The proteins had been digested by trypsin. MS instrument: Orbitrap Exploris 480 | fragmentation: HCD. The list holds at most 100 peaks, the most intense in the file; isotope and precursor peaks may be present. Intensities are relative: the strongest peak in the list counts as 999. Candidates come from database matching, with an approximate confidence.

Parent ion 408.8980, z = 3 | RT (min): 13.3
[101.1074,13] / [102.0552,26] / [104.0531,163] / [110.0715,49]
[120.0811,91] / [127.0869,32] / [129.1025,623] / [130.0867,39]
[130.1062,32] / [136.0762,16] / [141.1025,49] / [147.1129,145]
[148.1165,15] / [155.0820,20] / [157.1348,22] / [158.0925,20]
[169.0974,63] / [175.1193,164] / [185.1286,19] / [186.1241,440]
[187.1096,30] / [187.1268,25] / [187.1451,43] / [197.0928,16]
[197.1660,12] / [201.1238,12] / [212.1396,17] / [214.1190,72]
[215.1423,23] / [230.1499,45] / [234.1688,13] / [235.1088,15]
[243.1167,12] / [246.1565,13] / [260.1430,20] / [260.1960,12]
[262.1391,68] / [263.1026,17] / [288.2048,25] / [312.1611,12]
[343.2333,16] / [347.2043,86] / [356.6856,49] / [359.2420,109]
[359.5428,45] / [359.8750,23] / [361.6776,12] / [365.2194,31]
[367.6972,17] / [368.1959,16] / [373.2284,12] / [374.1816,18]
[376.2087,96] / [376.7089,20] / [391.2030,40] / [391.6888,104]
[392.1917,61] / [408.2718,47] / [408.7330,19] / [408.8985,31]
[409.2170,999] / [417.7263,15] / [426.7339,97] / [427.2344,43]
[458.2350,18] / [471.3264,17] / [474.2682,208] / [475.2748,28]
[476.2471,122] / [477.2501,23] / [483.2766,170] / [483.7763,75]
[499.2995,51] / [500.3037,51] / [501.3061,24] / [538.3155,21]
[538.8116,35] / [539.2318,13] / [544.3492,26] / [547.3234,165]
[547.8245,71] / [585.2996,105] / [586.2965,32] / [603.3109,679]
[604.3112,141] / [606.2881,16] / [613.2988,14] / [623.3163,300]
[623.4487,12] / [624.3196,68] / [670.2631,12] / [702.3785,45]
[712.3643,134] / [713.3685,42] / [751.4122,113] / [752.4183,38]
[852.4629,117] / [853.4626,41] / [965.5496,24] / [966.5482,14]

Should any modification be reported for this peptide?
None.

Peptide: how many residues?
It contains 10 residues.

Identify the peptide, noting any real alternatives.
MKLTKFETAR
Reliability: 0.99

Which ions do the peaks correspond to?
623.32 is y5, 483.28 is y8^2+, 547.32 is y9^2+, 175.12 is y1, 104.05 is M immonium, 476.25 is y4, 852.46 is y7, 751.41 is y6, 426.73 is y7^2+, 376.21 is y6^2+, 120.08 is F immonium, 347.20 is y3, 483.78 is y8^2+ 13C, 547.82 is y9^2+ 13C, 624.32 is y5 13C, 427.23 is y7^2+ 13C, 853.46 is y7 13C, 752.42 is y6 13C, 538.81 is y9-NH3^2+, 365.22 is y9^3+, 408.90 is parent^3+, 102.06 is E immonium, 965.55 is y8, 477.25 is y4 13C, 538.32 is y9-H2O^2+, 376.71 is y6^2+ 13C, 260.14 is b2, 158.09 is y1-NH3, 458.24 is y4-H2O, 471.33 is int KLTK, 367.70 is y6-NH3^2+, 606.29 is y5-NH3, 343.23 is int KLT, 368.20 is y6-NH3^2+ 13C, 417.73 is y7-H2O^2+, 966.55 is y8 13C, 246.16 is y2, 101.11 is K immonium, 373.23 is b3, 312.16 is y5^2+, 243.12 is b2-NH3